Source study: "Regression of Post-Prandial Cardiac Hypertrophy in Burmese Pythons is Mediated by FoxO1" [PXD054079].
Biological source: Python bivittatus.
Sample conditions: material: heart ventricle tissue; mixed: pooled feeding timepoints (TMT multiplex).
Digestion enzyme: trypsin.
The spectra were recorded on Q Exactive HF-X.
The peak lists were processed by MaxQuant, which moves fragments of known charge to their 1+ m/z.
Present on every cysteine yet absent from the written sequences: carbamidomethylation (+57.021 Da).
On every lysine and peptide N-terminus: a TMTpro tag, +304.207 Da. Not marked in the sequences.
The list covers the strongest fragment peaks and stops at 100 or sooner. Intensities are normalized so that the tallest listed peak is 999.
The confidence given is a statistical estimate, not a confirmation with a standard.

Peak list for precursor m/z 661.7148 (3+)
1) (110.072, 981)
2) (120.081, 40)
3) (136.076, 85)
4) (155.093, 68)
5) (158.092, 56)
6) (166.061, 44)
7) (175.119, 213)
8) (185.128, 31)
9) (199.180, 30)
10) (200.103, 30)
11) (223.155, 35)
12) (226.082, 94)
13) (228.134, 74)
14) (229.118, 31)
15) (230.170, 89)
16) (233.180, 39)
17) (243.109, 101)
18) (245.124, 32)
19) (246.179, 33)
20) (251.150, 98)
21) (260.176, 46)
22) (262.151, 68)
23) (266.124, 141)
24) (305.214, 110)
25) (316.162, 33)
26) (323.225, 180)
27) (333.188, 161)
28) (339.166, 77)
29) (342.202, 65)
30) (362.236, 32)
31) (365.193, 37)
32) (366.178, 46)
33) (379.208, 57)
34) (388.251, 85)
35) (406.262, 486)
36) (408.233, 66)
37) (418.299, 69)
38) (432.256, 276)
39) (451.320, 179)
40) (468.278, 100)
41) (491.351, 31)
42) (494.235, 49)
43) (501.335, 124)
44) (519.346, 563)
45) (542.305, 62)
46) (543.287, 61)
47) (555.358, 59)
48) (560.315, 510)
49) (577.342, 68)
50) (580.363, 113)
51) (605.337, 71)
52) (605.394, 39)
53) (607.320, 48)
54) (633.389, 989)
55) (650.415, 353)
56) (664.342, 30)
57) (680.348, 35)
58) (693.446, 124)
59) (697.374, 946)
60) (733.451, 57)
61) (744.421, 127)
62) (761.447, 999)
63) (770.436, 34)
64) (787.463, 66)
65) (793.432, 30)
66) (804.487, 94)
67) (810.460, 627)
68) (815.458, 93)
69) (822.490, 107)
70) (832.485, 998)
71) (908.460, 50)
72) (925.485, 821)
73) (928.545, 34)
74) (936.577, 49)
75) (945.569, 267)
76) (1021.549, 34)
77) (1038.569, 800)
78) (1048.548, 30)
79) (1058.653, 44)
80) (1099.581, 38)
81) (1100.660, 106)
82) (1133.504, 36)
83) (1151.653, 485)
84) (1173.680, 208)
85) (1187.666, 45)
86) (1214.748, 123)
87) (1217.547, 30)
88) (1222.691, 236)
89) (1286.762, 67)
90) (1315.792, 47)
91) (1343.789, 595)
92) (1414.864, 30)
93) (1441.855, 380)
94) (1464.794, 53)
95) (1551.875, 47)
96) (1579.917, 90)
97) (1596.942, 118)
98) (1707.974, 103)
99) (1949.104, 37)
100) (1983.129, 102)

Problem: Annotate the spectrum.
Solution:
175.119,y1 +R
262.151,y2 +S
333.188,y3 +A
432.256,y4 +V
560.315,y5 +Q
697.374,y6 +H
810.460,y7 +L
925.485,y8 +D
1038.569,y9 +L
1151.653,y10 +L
1222.691,y11 +A
1464.794,y13 +NQ
406.262,b1 +T
519.346,b2 +L
633.389,b3 +N
761.447,b4 +Q
832.485,b5 +A
945.569,b6 +L
1058.653,b7 +L
1173.680,b8 +D
1286.762,b9 +L
1551.875,b11 +HQ
158.092,y1-NH3
245.124,y2-NH3
316.162,y3-NH3
542.305,y5-H2O
543.287,y5-NH3
680.348,y6-NH3
793.432,y7-NH3
908.460,y8-NH3
1021.549,y9-NH3
501.335,b2-H2O
744.421,b4-NH3
815.458,b5-NH3
928.545,b6-NH3
491.351,a2
605.394,a3
733.451,a4
804.487,a5
1983.129,p
185.128,internal AL
200.103,internal QA
223.155,internal LH-CO
228.134,internal LN
229.118,internal LD
243.109,internal NQ
251.150,internal LH
266.124,internal HQ
342.202,internal LLD
365.193,internal HQV
366.178,internal DLH
379.208,internal LHQ
494.235,internal DLHQ
110.072,imm. H
305.214,tag ion

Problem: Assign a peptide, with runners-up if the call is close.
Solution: TLNQALLDLHQVASR
Confidence: 99%
Not ruled out: none

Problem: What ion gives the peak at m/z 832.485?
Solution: m/z 832.485: b5, the first 5 residues (TLNQA), charge 1+.

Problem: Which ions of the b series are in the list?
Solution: b1, b2, b3, b4, b5, b6, b7, b8, b9 and b11.

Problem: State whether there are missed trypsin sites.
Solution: There are none.